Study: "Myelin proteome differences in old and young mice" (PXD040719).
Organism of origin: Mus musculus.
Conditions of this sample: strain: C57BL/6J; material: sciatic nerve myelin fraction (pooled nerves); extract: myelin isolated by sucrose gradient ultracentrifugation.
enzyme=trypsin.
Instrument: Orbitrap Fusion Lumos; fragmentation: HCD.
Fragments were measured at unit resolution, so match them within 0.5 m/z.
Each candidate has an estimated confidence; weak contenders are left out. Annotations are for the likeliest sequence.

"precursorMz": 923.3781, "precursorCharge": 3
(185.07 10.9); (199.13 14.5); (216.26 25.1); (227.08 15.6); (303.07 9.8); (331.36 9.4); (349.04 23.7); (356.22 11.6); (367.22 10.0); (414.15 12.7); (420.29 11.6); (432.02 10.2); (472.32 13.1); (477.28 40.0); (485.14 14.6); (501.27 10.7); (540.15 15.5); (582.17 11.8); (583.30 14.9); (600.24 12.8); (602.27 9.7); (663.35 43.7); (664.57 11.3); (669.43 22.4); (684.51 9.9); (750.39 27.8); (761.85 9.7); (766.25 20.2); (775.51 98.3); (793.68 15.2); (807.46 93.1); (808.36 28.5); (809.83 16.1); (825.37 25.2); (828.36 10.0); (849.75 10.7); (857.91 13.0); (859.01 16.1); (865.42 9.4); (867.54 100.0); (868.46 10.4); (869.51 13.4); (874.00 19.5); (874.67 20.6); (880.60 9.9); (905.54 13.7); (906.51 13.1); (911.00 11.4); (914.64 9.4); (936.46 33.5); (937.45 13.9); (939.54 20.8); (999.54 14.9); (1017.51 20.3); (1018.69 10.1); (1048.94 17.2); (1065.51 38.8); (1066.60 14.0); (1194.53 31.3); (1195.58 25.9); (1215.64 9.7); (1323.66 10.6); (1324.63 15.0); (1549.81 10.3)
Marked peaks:
m/z 420.29: y(4)
m/z 477.28: y(5) +G
m/z 663.35: y(7) +GE
m/z 750.39: y(8) +S
m/z 807.46: y(9) +G
m/z 936.46: y(10) +E
m/z 1065.51: y(11) +E
m/z 1194.53: y(12) +E
m/z 1323.66: y(13) +E
m/z 1549.81: y(15) +PE
m/z 775.51: y(15)(2+)
m/z 867.54: y(17)(2+) +PS
m/z 911.00: y(18)(2+) +S
m/z 939.54: y(19)(2+) +G
m/z 216.26: b(2) +SQ
m/z 303.07: b(3) +S
m/z 809.83: y(16)-H2O(2+)
m/z 199.13: b(2)-NH3
m/z 414.15: b(4)-H2O
m/z 501.27: b(5)-H2O
m/z 600.24: b(6)-H2O
m/z 1017.51: b(11)-H2O
m/z 808.36: y(9) isotope
m/z 937.45: y(10) isotope
m/z 1018.69: b(11)-H2O isotope
m/z 1066.60: y(11) isotope
m/z 1195.58: y(12) isotope
Match: SQSESVSGEGSPSPEEEEEGSGEGASSR
Estimated confidence: very strong
Bonds covered: 15 of 27
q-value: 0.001
Observed mass: 2767.112 Da
Specificity: one end was not made by the enzyme
Stretches of unproven order: S1-Q2, E4-E9, P12-S13, P14-E15, G22-E23, A25-R28